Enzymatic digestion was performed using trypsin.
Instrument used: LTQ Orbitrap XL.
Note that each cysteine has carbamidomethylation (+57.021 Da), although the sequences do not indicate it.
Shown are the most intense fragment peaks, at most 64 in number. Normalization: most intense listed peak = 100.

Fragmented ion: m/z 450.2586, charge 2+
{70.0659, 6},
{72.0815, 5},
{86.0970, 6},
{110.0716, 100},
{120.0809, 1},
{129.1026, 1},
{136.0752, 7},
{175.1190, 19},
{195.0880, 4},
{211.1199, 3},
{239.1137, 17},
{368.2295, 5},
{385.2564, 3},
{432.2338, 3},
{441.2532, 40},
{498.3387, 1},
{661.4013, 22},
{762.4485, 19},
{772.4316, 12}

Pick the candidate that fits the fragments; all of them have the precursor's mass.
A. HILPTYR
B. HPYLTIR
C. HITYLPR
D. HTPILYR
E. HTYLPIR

The answer is E. Matched b and y ions by option: 2 for A, 2 for B, 3 for C, 4 for D and 6 for E.

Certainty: 0.99
What each peak is: immonium P = 70.07; immonium L/I = 86.10; immonium H = 110.07; immonium Y = 136.08; y_1 = 175.12; a_2 = 211.12; b_2 = 239.11; y_3-NH3 = 368.23; y_3 = 385.26; precursor-H2O++ = 441.25; y_4 = 498.34; y_5 = 661.40; y_6 = 762.45